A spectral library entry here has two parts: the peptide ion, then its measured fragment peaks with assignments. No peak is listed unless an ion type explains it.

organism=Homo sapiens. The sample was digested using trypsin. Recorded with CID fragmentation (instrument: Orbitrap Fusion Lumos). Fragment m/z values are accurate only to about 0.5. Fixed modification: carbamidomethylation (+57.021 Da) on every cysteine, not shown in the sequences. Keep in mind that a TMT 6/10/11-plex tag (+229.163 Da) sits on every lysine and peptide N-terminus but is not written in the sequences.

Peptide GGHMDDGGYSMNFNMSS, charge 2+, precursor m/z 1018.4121
481.3 5 b3
612.4 5 b4
682.3 2 y6-NH3
699.3 3 y6
726.4 22 b12^2+
727.4 12 b5
799.9 34 b13^2+
830.4 3 y7
842.5 33 b6
857.0 100 b14^2+
899.5 8 b7
917.4 6 y8
922.5 98 b15^2+
966.0 38 b16^2+
1009.6 3 p-H2O^2+
1091.5 3 a9
1119.6 35 b9
1177.5 3 y11-NH3
1188.5 6 b10-H2O
1194.6 11 y11
1206.6 13 b10
1319.7 10 b11-H2O
1337.7 34 b11
1451.7 21 b12
1555.6 3 y14
1598.7 20 b13
Probability correct: 99%

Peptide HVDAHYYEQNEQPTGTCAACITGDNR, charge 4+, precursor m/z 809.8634
461.3 9 y4
562.4 9 y5
675.3 6 y6
698.9 8 y13^2+
747.4 12 y14^2+
777.9 100 b18^3+
835.4 8 y7
872.5 26 b12^2+
906.5 5 y8
926.3 9 b22^3+
971.6 4 b14^2+
977.6 5 y9
1201.6 5 b19^2+
Probability correct: 99%